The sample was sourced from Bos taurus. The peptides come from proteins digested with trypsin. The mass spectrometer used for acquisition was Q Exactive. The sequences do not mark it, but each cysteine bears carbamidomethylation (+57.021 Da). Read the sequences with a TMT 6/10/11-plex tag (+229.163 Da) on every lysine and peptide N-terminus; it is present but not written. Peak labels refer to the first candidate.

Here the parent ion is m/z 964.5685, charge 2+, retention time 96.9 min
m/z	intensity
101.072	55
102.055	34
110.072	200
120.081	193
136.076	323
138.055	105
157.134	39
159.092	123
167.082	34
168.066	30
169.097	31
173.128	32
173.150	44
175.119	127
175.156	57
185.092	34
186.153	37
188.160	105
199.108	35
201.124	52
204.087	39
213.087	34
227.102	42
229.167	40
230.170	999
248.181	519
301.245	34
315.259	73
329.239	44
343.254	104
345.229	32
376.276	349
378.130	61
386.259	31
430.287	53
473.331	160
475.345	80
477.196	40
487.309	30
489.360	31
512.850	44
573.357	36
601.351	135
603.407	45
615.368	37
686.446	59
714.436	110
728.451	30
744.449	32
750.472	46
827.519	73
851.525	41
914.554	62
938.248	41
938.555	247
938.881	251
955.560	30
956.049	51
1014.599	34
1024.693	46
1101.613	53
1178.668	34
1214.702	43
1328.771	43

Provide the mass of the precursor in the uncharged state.
Computed: 1927.122 Da. Method: (m/z − 1.00728) × 2.

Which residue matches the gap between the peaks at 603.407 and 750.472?
For a gap of 147.065, the match is phenylalanine (F), with residue mass 147.068.

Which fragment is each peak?
376.276 = y1 +K, 475.345 = y2 +V, 603.407 = y3 +Q, 750.472 = y4 +F, 851.525 = y5 +T, 1101.613 = y7 +SY, 1214.702 = y8 +L, 343.254 = b1 +L, 430.287 = b2 +S, 487.309 = b3 +G, 601.351 = b4 +N, 714.436 = b5 +I, 827.519 = b6 +L, 914.554 = b7 +S, 1178.668 = b9 +YT, 315.259 = a1, 573.357 = a4, 686.446 = a5, 955.560 = precursor-H2O++, 956.049 = precursor-NH3++, 101.072 = Imm-Q, 120.081 = Imm-F, 136.076 = Imm-Y, 230.170 = cleaved tag

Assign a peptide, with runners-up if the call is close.
LSGNILSYTFQVK 99%

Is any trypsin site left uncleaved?
Missed sites: 0.

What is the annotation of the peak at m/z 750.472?
m/z 750.472 is labelled y4, which refers to the last 4 residues (FQVK), charge 1+.

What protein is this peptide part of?
Complement component C7 (C7, Q29RQ1), residues 179 to 191.

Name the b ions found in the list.
b1, b2, b3, b4, b5, b6, b7 and b9.